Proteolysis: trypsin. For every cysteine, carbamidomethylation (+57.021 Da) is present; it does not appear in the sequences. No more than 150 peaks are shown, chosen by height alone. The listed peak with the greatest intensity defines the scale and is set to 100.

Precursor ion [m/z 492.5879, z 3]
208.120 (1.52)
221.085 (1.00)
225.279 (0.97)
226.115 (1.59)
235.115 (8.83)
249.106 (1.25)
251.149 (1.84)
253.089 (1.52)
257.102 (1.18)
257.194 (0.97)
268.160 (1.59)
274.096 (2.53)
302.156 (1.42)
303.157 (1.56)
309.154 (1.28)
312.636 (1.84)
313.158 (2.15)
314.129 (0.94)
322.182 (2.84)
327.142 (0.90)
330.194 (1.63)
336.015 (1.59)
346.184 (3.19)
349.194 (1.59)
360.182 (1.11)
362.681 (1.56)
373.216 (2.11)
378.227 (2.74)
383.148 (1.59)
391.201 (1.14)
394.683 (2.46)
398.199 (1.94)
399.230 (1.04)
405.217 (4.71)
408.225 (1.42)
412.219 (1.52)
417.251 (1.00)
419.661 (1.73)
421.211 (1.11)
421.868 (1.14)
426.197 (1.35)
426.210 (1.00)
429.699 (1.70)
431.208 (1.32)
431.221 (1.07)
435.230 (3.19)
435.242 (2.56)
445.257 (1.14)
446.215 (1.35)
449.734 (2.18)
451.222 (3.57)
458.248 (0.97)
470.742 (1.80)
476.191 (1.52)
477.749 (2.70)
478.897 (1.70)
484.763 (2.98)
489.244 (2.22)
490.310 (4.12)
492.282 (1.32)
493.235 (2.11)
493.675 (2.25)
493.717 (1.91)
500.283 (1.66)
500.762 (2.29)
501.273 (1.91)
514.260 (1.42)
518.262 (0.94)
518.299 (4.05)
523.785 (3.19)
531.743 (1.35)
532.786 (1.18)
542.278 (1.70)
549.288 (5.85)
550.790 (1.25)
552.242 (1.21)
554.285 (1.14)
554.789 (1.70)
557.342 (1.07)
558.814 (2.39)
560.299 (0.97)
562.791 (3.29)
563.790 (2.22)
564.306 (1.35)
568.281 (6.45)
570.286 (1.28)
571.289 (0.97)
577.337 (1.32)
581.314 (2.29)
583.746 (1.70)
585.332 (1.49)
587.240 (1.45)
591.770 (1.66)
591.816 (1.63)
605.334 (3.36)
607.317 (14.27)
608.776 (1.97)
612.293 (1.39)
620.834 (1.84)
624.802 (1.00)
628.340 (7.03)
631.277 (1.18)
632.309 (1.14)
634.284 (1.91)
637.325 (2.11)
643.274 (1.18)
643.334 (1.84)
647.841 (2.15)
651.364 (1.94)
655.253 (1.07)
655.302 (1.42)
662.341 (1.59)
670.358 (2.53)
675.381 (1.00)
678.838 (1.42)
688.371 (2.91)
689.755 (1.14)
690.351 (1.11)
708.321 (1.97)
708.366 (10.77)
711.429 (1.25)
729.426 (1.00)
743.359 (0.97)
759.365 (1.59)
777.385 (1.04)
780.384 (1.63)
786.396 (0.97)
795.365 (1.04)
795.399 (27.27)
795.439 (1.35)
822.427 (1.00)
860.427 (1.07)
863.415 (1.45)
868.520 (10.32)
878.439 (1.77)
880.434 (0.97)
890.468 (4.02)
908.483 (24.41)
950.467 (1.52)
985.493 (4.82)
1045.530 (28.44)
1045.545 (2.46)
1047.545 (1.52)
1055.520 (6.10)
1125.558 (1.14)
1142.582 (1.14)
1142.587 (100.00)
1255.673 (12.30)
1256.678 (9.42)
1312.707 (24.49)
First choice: YGIPHISTGDIFR - 0.99
PTMs: none
Formula: C68H102N18O19
Monoisotopic mass: 1474.7569 Da
Share of listed intensity explained: 50%
Precursor neutral mass: 1474.742 Da
Stretches of unproven order: G9-I11, F12-R13
Matched peaks:
* 251.149 = HI internal
* 322.182 = y2+
* 398.199 = y7++
* 431.221 = b4+
* 435.230 = b8++
* 514.260 = y9-H2O++
* 562.791 = y10-H2O++
* 568.281 = b5+
* 607.317 = y5+
* 628.340 = y11++
* 647.841 = y12-H2O++
* 690.351 = y6-H2O+
* 708.366 = y6+
* 777.385 = y7-H2O+
* 795.399 = y7+
* 890.468 = y8-H2O+
* 908.483 = y8+
* 1045.545 = y9+
* 1125.558 = y10-NH3+
* 1142.587 = y10+
* 1255.673 = y11+
* 1256.678 = y11+ 13C
* 1312.707 = y12+